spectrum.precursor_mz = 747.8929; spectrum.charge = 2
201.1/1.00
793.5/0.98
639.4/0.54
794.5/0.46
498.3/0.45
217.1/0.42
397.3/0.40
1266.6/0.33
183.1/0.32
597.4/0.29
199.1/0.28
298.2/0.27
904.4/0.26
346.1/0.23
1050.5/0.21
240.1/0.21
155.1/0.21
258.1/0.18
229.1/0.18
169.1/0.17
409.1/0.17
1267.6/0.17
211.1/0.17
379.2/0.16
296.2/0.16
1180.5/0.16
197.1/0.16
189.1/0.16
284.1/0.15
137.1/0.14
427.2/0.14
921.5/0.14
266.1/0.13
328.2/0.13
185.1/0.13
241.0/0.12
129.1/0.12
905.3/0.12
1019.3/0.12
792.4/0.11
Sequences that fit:
1) EVSEEQPVVTLEK(+8)	99%
Modifications: a heavy SILAC label on K13
Theoretical neutral mass: 1493.7705 Da
Error: +0.5 ppm
Intensity explained: 58%
Bond coverage: 9 of 12
Protein: Nuclear autoantigenic sperm protein (NASP, P49321)
Protein positions: 276-288
Protein's organism: Homo sapiens
Measured neutral mass: 1493.771 Da
Order not fixed by the main ion series: E1-V2, S3-E4, P7-V8
Fragment annotation: y1 at 155.1, y2 at 284.1, y3 at 397.3, y4 at 498.3, y5 at 597.4, y7 at 793.5, y8 at 921.5, y9 at 1050.5, y11 at 1266.6, b2 at 229.1, y1-H2O at 137.1, y2-H2O at 266.1, y3-H2O at 379.2, b2-H2O at 211.1, b3-H2O at 298.2, b4-H2O at 427.2, a2 at 201.1, y7 13C at 794.5, y11 13C at 1267.6

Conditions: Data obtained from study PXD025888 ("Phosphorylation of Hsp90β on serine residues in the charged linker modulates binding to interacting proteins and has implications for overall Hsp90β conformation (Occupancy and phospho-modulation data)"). Organism: Homo sapiens. Acquisition was done on Orbitrap Fusion. Fragment tolerance: 0.5 m/z.